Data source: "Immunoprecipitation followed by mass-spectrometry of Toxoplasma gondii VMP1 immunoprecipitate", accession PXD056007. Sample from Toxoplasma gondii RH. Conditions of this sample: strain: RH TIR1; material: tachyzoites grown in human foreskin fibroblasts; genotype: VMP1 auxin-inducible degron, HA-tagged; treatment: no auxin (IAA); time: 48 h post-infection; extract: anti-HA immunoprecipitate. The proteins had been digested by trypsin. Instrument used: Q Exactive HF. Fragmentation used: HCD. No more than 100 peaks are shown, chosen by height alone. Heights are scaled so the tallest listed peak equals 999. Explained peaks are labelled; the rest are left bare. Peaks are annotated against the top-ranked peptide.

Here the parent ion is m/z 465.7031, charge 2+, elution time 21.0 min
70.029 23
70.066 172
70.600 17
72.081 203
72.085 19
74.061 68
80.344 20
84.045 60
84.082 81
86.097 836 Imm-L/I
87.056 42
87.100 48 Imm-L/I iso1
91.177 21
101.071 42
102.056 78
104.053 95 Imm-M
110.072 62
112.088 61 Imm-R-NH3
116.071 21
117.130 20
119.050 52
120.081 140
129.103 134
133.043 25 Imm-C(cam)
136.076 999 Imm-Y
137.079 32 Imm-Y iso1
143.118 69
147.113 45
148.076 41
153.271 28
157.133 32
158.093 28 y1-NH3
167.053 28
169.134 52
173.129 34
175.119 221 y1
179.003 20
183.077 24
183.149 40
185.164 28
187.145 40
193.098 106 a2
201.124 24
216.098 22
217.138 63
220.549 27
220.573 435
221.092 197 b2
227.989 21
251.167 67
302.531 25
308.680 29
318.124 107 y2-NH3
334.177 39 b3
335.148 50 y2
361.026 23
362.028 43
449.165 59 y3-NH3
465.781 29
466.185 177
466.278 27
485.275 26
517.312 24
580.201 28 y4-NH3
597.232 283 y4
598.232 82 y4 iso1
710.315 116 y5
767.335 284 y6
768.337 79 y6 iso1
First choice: YGLMMC[+57.0215]R (prob. 0.99)
Molecular formula: C38H63N11O10S3
Theoretical neutral mass: 929.3922 Da
Precursor error: -0.5 ppm
Bonds covered: 5 of 6
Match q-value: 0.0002
Taxon: Toxoplasma gondii
Order not fixed by the main ion series: none